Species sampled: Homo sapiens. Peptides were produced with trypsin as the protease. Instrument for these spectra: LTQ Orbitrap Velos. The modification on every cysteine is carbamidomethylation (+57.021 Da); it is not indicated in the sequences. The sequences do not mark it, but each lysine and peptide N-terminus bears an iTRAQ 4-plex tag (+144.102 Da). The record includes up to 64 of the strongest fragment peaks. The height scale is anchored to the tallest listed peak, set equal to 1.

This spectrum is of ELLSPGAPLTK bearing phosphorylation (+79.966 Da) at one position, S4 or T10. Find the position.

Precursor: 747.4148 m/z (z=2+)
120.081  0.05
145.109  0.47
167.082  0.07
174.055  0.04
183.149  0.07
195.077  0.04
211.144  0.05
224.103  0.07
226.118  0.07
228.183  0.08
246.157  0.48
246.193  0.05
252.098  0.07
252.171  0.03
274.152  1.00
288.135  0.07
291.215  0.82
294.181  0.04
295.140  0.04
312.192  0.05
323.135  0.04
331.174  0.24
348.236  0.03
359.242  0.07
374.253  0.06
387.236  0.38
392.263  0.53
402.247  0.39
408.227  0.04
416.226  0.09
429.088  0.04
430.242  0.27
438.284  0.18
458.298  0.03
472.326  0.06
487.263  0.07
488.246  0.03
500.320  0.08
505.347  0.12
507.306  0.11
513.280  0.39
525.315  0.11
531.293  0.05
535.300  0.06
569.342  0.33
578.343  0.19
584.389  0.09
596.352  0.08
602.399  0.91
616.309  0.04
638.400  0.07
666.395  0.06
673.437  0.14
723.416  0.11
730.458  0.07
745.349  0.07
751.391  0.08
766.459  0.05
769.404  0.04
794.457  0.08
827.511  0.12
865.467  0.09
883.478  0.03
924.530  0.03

A modification at S4 accounts for y2 at 392.263, y4 at 602.399 and y5 at 673.437, whereas one at T10 does not. The modification lies on S4, hence ELLS[Phospho]PGAPLTK.

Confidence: very strong
Peak annotations: 274.15: b1, 602.40: y4, 291.22: y1, 392.26: y2, 246.16: a1, 145.11: cleaved tag, 387.24: b2, 569.34: b4-H3PO4, 673.44: y5, 505.35: y3, 827.51: y7, 723.42: b6-H3PO4, 584.39: y4-H2O, 500.32: b3, 794.46: b7-H3PO4, 730.46: y6, 359.24: a2, 183.15: int. PL-CO, 226.12: int. PGA, 472.33: a3, 666.40: b5-H3PO4, 374.25: y2-H2O, 211.14: int. PL, 312.19: int. PLT, 294.18: int. PLT-H2O